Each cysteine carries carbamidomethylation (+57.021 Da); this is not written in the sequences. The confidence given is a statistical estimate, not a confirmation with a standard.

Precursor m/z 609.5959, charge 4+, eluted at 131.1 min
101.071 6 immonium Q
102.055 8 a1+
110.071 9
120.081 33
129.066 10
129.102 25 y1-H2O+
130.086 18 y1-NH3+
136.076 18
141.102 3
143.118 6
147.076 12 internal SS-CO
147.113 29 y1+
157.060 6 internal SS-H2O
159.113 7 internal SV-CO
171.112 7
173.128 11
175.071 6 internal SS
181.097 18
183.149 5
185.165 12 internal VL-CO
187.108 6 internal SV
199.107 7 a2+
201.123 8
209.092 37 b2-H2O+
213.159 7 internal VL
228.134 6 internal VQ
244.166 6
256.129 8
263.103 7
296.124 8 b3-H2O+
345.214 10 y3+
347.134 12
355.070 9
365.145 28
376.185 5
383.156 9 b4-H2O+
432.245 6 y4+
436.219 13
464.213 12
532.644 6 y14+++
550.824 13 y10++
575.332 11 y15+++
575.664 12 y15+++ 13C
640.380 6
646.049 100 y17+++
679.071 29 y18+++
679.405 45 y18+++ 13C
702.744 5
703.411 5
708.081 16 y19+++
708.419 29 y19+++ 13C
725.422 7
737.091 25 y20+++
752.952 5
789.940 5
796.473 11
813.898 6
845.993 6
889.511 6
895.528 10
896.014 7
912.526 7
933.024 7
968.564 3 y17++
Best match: EPSSVLVQPLRELRSNVVSPTK
Estimated probability: 0.90
Mass error: +0.1 ppm
Explained intensity: 62%
Bond coverage: 10 of 21
Source protein: La-related protein 4 (LARP4, Q71RC2)
Location: 629-650
Observed mass: 2434.354 Da
Order taken from the database: E1-P2, L6-V7, P9-E12, L13-V18, P20-T21

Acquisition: Sample from Homo sapiens. Experimental condition: method: Q Exactive, LC-MS/MS. The peptides result from digestion with trypsin. Fragmented by HCD.